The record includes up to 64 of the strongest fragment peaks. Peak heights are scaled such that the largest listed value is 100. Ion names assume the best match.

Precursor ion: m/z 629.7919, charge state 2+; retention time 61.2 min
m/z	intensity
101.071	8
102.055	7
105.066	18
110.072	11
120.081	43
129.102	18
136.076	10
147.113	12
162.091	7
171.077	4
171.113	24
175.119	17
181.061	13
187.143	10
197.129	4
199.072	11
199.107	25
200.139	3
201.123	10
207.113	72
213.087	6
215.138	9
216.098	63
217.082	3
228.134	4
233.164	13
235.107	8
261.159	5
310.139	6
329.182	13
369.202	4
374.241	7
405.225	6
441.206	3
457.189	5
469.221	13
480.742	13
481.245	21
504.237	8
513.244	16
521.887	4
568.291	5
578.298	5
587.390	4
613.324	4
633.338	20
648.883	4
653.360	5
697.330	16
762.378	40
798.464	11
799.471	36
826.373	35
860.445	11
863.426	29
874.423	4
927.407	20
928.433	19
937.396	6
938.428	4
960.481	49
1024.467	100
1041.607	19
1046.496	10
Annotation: y1 +R = 175.119; y3 +FM(ox) = 469.221; y4 +V = 568.291; y5 +E = 697.330; y6 +E = 826.373; y7 +T = 927.407; y8 +P = 1024.467; b2 +SF = 235.107; y3-CH4SO = 405.225; y6-CH4SO = 762.378; y7-CH4SO = 863.426; y8-CH4SO = 960.481; a2 = 207.113; PTEE internal = 457.189; imm. E = 102.055; imm. F = 120.081
Possible peptides:
1) SFPTEEVFM(ox)R - very high
Modifications: oxidation on M9; Formula: C56H83N13O18S; Precursor error: -0.6 ppm; Intensity explained: 46%; Taxon: Drosophila melanogaster; Observed mass: 1257.569 Da

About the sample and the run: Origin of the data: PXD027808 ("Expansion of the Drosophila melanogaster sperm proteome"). Sample organism: Drosophila melanogaster. The sample: strain: w1118; material: sperm from seminal vesicles; time: 7 days old; medium: cornmeal medium. The enzyme used for digestion was trypsin. The spectra were recorded on Q Exactive.